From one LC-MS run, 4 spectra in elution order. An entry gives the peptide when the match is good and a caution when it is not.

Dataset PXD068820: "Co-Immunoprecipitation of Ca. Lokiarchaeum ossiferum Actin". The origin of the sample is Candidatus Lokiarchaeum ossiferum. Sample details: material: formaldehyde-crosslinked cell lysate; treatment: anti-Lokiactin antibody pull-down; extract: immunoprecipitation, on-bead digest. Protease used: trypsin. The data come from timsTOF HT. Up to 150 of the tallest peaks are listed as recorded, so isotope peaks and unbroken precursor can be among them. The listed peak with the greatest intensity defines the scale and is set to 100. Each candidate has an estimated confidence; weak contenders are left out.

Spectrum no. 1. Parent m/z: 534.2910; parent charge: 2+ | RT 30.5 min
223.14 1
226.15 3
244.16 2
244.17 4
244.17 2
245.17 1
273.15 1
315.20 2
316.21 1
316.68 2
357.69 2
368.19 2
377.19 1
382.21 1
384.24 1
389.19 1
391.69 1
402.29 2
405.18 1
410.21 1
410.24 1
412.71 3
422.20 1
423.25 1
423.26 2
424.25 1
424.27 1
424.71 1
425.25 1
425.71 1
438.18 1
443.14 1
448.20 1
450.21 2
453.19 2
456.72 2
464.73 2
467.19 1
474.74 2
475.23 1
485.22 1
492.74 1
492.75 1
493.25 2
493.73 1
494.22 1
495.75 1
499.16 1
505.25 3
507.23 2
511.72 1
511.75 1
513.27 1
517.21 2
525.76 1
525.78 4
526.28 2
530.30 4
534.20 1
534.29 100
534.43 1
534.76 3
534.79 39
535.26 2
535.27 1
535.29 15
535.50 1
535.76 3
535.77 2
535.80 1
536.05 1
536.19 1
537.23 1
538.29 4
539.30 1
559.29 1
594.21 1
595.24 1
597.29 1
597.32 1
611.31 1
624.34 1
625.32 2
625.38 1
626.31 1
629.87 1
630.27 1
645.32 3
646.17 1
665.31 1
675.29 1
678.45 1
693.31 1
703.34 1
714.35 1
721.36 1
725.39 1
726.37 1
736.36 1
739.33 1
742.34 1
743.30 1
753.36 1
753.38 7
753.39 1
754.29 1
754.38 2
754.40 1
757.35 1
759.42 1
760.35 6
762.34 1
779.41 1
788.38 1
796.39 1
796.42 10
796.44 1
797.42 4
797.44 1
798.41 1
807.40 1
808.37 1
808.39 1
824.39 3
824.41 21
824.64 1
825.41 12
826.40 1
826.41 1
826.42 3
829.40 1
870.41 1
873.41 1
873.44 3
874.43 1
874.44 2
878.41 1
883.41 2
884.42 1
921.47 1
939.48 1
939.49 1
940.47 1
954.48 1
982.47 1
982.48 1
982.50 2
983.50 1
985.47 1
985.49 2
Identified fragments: nothing assigned
Possible sequences: no confident match

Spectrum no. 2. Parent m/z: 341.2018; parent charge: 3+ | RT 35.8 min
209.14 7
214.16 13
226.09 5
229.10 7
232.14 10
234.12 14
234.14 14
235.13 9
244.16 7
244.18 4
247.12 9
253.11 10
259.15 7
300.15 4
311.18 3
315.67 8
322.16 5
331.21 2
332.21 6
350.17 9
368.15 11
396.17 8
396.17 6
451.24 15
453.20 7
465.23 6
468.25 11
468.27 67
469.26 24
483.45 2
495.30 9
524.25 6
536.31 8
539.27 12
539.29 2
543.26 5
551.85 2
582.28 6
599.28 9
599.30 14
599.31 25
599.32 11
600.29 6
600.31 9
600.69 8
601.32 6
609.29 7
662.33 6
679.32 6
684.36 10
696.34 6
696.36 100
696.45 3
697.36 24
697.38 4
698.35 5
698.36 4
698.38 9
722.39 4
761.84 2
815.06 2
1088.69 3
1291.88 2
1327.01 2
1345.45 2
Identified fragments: y(6) (696.36), y(4) (468.27), y(5) (599.31), y(6) M+1 (697.36), y(4)-17 (451.24), y(2) (232.14), y(5) M+1 (600.31), int PMHV (465.23), y(5)-17 (582.28), y(5) M+2 (601.32), y(6) M+2 (698.36), y(3) (331.21)
Possible sequences: {"VIIPMHVGR": 0.90}
Protein match: MBL fold metallo-hydrolase (NEF87_000826, A0ABY6HMA0)

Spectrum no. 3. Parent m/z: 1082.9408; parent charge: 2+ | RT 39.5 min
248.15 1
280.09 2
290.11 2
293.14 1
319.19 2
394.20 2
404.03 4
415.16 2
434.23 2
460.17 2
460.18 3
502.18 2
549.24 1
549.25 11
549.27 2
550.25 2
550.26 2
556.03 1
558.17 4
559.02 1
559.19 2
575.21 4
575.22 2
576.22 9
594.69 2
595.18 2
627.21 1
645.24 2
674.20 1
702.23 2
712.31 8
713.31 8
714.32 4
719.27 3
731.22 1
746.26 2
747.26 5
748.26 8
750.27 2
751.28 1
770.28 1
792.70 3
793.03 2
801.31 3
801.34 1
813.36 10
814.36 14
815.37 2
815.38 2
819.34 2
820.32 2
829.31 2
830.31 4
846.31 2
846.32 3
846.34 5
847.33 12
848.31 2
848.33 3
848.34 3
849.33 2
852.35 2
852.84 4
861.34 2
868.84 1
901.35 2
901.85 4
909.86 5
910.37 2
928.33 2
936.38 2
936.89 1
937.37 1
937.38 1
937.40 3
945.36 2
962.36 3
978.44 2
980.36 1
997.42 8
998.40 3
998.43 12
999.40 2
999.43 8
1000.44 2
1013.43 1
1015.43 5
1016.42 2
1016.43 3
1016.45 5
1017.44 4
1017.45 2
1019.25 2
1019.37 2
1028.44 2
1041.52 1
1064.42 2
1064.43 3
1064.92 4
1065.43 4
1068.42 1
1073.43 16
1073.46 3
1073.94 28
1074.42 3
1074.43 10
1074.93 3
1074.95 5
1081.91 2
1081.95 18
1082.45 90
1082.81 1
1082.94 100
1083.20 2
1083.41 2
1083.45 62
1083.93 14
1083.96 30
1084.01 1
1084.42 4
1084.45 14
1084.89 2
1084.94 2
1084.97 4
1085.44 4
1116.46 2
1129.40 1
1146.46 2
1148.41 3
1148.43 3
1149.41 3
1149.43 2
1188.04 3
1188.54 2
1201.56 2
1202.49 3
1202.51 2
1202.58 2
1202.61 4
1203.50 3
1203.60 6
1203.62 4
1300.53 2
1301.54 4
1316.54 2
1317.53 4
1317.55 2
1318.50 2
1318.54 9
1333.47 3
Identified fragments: nothing assigned
Possible sequences: no reliable match
Some peaks fit a peptide that may have been co-isolated: QYANDNGVDGEWTYDDATK (2+, m/z 1081.44): y(4) (434.23), y(5) (549.25), y(6) (712.31), y(7) (813.36), y(11) (1300.53)

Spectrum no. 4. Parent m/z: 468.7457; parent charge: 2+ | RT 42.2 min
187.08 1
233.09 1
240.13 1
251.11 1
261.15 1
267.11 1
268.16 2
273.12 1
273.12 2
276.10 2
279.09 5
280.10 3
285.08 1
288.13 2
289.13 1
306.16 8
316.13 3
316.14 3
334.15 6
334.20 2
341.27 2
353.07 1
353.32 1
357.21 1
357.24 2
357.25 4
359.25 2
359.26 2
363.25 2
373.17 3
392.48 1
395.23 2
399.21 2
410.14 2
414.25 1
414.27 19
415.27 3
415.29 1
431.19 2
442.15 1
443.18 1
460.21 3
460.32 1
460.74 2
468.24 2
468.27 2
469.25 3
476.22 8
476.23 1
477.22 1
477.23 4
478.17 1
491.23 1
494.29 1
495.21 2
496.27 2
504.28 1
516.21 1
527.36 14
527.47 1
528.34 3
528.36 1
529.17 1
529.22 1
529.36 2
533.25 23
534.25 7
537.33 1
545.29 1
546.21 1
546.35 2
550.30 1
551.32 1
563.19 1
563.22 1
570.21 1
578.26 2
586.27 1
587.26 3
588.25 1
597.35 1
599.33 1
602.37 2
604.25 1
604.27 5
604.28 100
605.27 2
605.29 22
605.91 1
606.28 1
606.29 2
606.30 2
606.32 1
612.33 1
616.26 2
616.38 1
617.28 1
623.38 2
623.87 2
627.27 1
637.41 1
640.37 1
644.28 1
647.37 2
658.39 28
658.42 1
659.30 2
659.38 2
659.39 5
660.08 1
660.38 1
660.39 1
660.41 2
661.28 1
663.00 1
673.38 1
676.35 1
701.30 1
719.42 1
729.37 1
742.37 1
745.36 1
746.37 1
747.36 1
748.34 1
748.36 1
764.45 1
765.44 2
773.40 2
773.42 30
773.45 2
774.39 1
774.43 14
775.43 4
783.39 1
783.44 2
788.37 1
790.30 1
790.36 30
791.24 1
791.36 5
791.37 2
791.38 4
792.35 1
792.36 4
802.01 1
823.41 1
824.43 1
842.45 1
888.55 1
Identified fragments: nothing assigned
Possible sequences: unassigned